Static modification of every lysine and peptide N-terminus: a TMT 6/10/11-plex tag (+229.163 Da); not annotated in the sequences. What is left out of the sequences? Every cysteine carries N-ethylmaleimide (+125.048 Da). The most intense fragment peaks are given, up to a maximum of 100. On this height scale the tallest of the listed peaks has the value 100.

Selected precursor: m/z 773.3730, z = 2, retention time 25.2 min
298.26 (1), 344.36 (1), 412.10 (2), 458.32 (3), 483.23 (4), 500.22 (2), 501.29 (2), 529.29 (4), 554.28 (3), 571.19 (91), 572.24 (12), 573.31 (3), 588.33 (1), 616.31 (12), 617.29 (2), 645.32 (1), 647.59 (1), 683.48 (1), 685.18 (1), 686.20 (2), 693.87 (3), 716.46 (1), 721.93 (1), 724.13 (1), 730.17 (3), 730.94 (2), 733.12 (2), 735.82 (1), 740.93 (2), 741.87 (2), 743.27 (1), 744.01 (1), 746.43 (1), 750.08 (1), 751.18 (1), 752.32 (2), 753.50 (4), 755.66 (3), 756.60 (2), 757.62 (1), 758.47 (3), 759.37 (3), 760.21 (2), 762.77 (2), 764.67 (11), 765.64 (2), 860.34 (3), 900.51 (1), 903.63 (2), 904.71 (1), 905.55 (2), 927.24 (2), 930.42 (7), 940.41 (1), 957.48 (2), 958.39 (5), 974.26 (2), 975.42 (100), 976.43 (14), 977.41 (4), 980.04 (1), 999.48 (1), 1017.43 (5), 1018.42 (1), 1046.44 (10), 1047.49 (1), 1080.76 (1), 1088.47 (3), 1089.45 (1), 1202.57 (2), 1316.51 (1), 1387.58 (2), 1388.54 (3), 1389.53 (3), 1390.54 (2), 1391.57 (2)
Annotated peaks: 975.42 [b7]; 571.19 [y4]; 976.43 [b7 iso1]; 616.31 [b4]; 572.24 [y4 iso1]; 764.67 [precursor-H2O++]; 1046.44 [b8]; 930.42 [y7]; 958.39 [b7-NH3]; 1017.43 [y8]; 483.23 [y3-NH3]; 529.29 [b3]; 860.34 [b6]; 554.28 [y4-NH3]; 458.32 [b2]; 1088.47 [y9]; 1202.57 [y10]; 500.22 [y3]; 617.29 [b4 iso1]; 1047.49 [b8 iso1]; 1018.42 [y8 iso1]; 1089.45 [y9 iso1]
Leading candidate: NNASPFDAPCR (0.99)
Chemical formula: C63[13C]4H101N18[15N]O21S
Monoisotopic mass: 1544.7245 Da
Bond coverage: 7 of 10
Protein match: Transmembrane 9 superfamily member 1 (Tm9sf1, Q9DBU0)
Position in protein: 436-446
Protein's organism: Mus musculus
Neutral mass: 1544.731 Da
Order not shown by the fragments: P5-F6, P9-R11

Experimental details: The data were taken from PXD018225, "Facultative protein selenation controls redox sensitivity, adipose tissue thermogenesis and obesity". Derived from Mus musculus. The study developed a mass spectrometric method to detect selenium incorporated into proteins in place of sulfur, focusing on thermogenic adipose tissue in mice. It examined facultative selenocysteine incorporation at cysteine sites such as UCP1 C253 and the effect of dietary selenium supplementation. Digestion was done with trypsin. The peptide ions were fragmented by CID; the mass spectrometer was LTQ Orbitrap Velos. Fragment m/z values are accurate only to about 0.5.